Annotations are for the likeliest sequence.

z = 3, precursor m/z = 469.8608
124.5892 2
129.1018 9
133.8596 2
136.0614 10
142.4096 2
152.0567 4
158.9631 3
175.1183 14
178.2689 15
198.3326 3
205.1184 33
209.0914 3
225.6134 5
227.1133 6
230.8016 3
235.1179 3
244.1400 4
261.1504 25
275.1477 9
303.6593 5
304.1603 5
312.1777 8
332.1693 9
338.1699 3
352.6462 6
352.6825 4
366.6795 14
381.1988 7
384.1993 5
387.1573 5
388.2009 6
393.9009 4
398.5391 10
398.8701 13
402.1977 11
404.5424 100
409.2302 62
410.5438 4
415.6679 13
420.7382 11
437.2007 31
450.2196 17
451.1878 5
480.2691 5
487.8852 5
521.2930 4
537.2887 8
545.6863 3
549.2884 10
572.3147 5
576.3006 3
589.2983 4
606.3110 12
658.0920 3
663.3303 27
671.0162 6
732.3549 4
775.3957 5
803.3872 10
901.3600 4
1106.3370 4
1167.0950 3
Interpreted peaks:
175.12  y1+
205.12  y3++
225.61  b4-H3PO4++
227.11  b2-NH3+
235.12  internal PH
244.14  b2+
275.15  b5-H3PO4++
303.66  b6-H3PO4++
312.18  y2+
332.17  y7-H3PO4++
352.65  b6++
381.20  b3+
387.16  b7-H3PO4++
409.23  y3+
415.67  b8-H3PO4++
437.20  precursor-H3PO4+++
450.22  b4-H3PO4+
451.19  b9-H3PO4++
480.27  y4+
537.29  y5+
549.29  b5-H3PO4+
606.31  b6-H3PO4+
663.33  y7-H3PO4+
901.36  b9-H3PO4+
Suggested sequence: SRHS[+79.9663]VGS[+79.9663]GAPHR 0.99
PTMs: phosphorylation on S4 and phosphorylation on S7; Molecular formula: C50H84N22O22P2; Calculated mass: 1406.5606 Da; Mass error: -0.0 ppm; Explained intensity: 48%; Cleavages seen: 8 of 11

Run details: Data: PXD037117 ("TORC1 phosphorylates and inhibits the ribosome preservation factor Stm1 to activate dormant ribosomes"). Species in the dataset: Saccharomyces cerevisiae and Homo sapiens. Conditions of this sample: extract: phosphopeptides (Fe(III)-IMAC enrichment). The data come from Orbitrap Fusion Lumos.